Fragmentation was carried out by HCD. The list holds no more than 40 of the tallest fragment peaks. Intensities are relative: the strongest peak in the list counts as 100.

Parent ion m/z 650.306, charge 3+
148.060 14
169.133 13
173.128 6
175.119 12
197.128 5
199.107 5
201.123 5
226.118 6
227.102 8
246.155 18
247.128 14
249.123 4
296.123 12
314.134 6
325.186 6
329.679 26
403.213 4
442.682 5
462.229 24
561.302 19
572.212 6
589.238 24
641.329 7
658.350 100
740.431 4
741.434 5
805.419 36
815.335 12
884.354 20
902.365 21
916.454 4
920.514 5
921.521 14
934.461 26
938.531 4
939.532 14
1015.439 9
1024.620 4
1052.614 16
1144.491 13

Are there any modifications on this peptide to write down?
Yes, list carbamidomethylation on C4.

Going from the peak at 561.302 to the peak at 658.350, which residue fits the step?
The interval measures 97.048 and matches proline (P), residue mass 97.053.

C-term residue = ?
R, that is, arginine.

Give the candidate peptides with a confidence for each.
KDNC[Carbamidomethyl]APESIEFPVSEAR, very high

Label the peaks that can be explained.
169.133: int PV-CO
173.128: int SI-CO
175.119: y1
197.128: int PV
201.123: int SI
226.118: b2-H2O
227.102: b2-NH3
246.155: y2
296.123: int PES-H2O
314.134: int PES
329.679: y6++
403.213: y7++
442.682: b8-H2O++
462.229: y4
561.302: y5
572.212: b5-NH3
589.238: b5
641.329: y6-NH3
658.350: y6
805.419: y7
815.335: b7
884.354: b8-H2O
902.365: b8
916.454: y8-H2O
934.461: y8
1144.491: b10